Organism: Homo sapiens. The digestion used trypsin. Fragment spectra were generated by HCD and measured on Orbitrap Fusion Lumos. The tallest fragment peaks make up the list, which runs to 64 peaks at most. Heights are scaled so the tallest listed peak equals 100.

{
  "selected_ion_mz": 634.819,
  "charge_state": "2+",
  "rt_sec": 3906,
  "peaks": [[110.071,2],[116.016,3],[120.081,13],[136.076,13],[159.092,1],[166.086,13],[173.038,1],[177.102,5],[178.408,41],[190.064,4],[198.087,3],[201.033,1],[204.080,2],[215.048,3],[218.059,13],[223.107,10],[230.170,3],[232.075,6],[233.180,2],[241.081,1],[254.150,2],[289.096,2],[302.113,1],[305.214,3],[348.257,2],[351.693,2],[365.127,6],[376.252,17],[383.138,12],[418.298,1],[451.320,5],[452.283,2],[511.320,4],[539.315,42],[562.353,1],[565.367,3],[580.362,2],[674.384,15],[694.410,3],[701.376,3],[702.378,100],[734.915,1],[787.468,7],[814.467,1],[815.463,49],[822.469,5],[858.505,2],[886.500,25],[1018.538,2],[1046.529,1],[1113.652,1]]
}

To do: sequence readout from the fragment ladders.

The precursor m/z of 634.819 at charge 2+ translates to a neutral mass of 1267.623 Da.

In the y series, reading runs from the C-terminus and begins at water plus a proton (19.018):
y1 166.086: +147.068 = F
y2 223.107: +57.021 = G
y3 383.138: +160.031 = C(+57.02)
Mass difference, last y ion to MH+: 885.49 = residues not identified by this step

b series from the N-terminal end, starting value H+ (1.007):
b1 376.252: +375.245 = A with the terminal +304.21
b2 539.315: +163.063 = Y
b3 702.378: +163.063 = Y
b4 815.463: +113.085 = L/I
b5 886.500: +71.037 = A
b6 1046.529: +160.029 = C(+57.02)
From the final b ion to the full peptide (MH+, water subtracted): 204.09 = a mass that would fit F + G

Peptide match (tmtpro)-AYYLAC(cam)GF; calc. mass 1267.623 Da. The ladders do not distinguish L from I.

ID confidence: 99%
Assignments: {"y1+ +F": 166.09, "y2+ +G": 223.11, "y3+ +C(cam)": 383.14, "b1+ +(tmtpro)-A": 376.25, "b2+ +Y": 539.32, "b3+ +Y": 702.38, "b4+ +L": 815.46, "b5+ +A": 886.50, "b6+ +C(cam)": 1046.53, "y3-H2O+": 365.13, "a1+": 348.26, "a2+": 511.32, "a3+": 674.38, "a4+": 787.47, "a5+": 858.51, "a6+": 1018.54, "int C(cam)G-CO": 190.06, "int AC(cam)-CO": 204.08, "int C(cam)G": 218.06, "int AC(cam)": 232.08, "int AC(cam)G": 289.10, "F immonium": 120.08, "Y immonium": 136.08, "tag ion": 305.21}